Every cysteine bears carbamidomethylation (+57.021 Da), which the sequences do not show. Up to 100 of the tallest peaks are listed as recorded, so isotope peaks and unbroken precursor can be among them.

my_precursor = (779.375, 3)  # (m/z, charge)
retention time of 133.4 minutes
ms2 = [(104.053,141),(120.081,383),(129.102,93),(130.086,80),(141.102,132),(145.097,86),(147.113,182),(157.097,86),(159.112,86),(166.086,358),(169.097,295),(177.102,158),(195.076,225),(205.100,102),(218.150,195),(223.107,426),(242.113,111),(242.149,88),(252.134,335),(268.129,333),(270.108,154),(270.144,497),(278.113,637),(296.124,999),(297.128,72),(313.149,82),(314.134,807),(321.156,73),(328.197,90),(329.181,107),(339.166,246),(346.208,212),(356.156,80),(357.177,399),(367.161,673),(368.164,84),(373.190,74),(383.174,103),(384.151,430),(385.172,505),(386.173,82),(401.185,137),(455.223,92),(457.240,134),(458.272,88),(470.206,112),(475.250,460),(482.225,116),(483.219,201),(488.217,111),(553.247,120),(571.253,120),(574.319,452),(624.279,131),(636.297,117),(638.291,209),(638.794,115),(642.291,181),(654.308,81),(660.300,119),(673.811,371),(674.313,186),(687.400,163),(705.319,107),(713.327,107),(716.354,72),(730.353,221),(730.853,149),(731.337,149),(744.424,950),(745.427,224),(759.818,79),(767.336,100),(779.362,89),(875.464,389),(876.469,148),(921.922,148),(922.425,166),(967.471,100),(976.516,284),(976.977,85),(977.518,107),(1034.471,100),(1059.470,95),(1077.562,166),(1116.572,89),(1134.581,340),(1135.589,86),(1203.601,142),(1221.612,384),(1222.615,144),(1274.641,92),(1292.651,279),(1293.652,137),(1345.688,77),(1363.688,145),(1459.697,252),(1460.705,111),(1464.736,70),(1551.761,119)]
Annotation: {"147.113": "y1 +K", "218.150": "y2 +A", "346.208": "y3 +Q", "475.250": "y4 +E", "574.319": "y5 +V", "687.400": "y6 +L", "744.424": "y7 +G", "875.464": "y8 +M", "976.516": "y9 +T", "1077.562": "y10 +T", "1134.581": "y11 +G", "1221.612": "y12 +S", "1292.651": "y13 +A", "1363.688": "y14 +A", "1464.736": "y15 +T", "1551.761": "y16 +S", "314.134": "b3 +(pyro)-QTT", "385.172": "b4 +A", "482.225": "b5 +P", "654.308": "b7 +AT", "129.102": "y1-H2O", "130.086": "y1-NH3", "328.197": "y3-H2O", "329.181": "y3-NH3", "457.240": "y4-H2O", "1116.572": "y11-H2O", "1203.601": "y12-H2O", "1274.641": "y13-H2O", "1345.688": "y14-H2O", "967.471": "y20-H2O 2+", "195.076": "b2-H2O", "296.124": "b3-H2O", "367.161": "b4-H2O", "636.297": "b7-H2O", "767.336": "b8-H2O", "357.177": "a4", "141.102": "internal-AP-CO", "169.097": "internal-AP", "252.134": "internal-TAP-H2O", "270.144": "internal-TAP", "401.185": "internal-PATM", "488.217": "internal-PATMS", "104.053": "immonium M", "297.128": "b3-H2O isotope", "368.164": "b4-H2O isotope", "386.173": "b4 isotope", "745.427": "y7 isotope", "876.469": "y8 isotope", "977.518": "y9 isotope", "1135.589": "y11 isotope", "1222.615": "y12 isotope", "1293.652": "y13 isotope"}
Proposed peptide: (pyro)-QTTAPATMSTAASGTTMGLVEQAK (0.99)
Bond coverage: 20 of 23 | Neutral mass: 2335.103 Da

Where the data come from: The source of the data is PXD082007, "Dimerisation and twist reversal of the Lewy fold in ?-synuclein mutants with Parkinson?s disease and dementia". Organism: Homo sapiens. Sample conditions: material: brain; extract: sarkosyl-insoluble fraction; clinical group: Parkinson's disease; method: label-free LC-MS/MS, Q Exactive Plus. Digestion protease: trypsin. Fragmentation: HCD.